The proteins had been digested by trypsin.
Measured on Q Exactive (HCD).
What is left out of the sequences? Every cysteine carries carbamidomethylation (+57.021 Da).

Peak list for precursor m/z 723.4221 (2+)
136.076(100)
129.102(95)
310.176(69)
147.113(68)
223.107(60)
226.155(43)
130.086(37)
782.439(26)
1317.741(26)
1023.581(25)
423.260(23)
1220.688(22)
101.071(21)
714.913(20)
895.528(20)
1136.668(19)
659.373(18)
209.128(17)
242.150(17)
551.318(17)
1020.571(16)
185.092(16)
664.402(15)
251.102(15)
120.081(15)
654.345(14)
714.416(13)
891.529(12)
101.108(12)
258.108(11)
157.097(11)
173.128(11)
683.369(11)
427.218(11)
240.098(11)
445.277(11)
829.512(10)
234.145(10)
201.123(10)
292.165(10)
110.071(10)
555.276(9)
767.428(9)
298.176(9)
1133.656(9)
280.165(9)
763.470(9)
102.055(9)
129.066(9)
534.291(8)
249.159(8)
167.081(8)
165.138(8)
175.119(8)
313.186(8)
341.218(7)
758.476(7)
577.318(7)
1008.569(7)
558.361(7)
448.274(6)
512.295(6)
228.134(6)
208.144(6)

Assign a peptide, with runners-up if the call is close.
KPSLEQVIQLYK [0.99]

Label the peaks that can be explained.
101.071 = immonium Q, 101.108 = a(1), 102.055 = immonium E, 129.102 = y(1)-H2O, 130.086 = y(1)-NH3, 136.076 = immonium Y, 147.113 = y(1), 157.097 = int. PS-CO, 167.081 = int. PS-H2O, 173.128 = int. SL-CO, 185.092 = int. PS, 201.123 = int. SL, 208.144 = b(2)-H2O, 209.128 = b(2)-NH3, 226.155 = b(2), 228.134 = int. QV, 240.098 = int. EQ-H2O, 242.150 = int. IQ, 258.108 = int. EQ, 280.165 = int. PSL-H2O, 292.165 = y(2)-H2O, 298.176 = int. PSL, 310.176 = y(2), 313.186 = b(3), 341.218 = int. QVI, 423.260 = y(3), 427.218 = int. PSLE, 512.295 = b(9)++, 534.291 = y(4)-NH3, 551.318 = y(4), 555.276 = int. PSLEQ, 654.345 = int. PSLEQV, 659.373 = y(11)++, 664.402 = y(5), 683.369 = b(6), 714.416 = p-H2O++, 714.913 = p-NH3++, 763.470 = y(6), 782.439 = b(7), 891.529 = y(7), 895.528 = b(8), 1020.571 = y(8), 1023.581 = b(9), 1133.656 = y(9), 1136.668 = b(10), 1220.688 = y(10), 1317.741 = y(11)

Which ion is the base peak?
Peak at m/z 136.076, assigned immonium Y: the immonium ion of tyrosine.

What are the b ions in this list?
b2, b3, b6, b7, b8, b9 and b10.

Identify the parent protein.
NADPH-dependent butanol dehydrogenase (COPRO5265_1050, B5Y9C1, Coprothermobacter proteolyticus), residues 356 to 367.